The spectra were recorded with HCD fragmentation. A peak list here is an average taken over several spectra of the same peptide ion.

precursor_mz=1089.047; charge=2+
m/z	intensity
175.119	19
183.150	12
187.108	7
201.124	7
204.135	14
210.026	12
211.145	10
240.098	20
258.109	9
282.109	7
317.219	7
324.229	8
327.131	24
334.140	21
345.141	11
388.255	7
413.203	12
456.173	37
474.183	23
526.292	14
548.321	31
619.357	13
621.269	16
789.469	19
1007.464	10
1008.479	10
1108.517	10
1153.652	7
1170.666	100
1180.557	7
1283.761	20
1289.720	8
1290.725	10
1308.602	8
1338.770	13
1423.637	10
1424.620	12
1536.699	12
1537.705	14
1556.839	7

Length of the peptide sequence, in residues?
20 amino acid residues.

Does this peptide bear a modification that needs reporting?
Yep: acetylation on the N-terminus.

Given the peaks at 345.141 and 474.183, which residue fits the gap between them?
The gap is 129.042, which matches glutamate (E), residue mass 129.043.

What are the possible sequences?
(ac)-SQSEFDSALPNGIGLAPYLR
Probability correct: 0.99

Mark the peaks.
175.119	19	y(1)
183.150	12	internal LP-CO
187.108	7	none
201.124	7	none
204.135	14	none
210.026	12	none
211.145	10	internal LP
240.098	20	b(2)-H2O
258.109	9	b(2)
282.109	7	none
317.219	7	none
324.229	8	none
327.131	24	b(3)-H2O
334.140	21	none
345.141	11	b(3)
388.255	7	none
413.203	12	none
456.173	37	b(4)-H2O
474.183	23	b(4)
526.292	14	none
548.321	31	y(4)
619.357	13	y(5)
621.269	16	none
789.469	19	y(7)
1007.464	10	none
1008.479	10	none
1108.517	10	none
1153.652	7	y(11)-NH3
1170.666	100	y(11)
1180.557	7	none
1283.761	20	y(12)
1289.720	8	none
1290.725	10	none
1308.602	8	none
1338.770	13	none
1423.637	10	none
1424.620	12	none
1536.699	12	none
1537.705	14	none
1556.839	7	y(15)

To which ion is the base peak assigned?
Assignment for m/z 1170.666: y(11), i.e. the last 11 residues (PNGIGLAPYLR), charge 1+.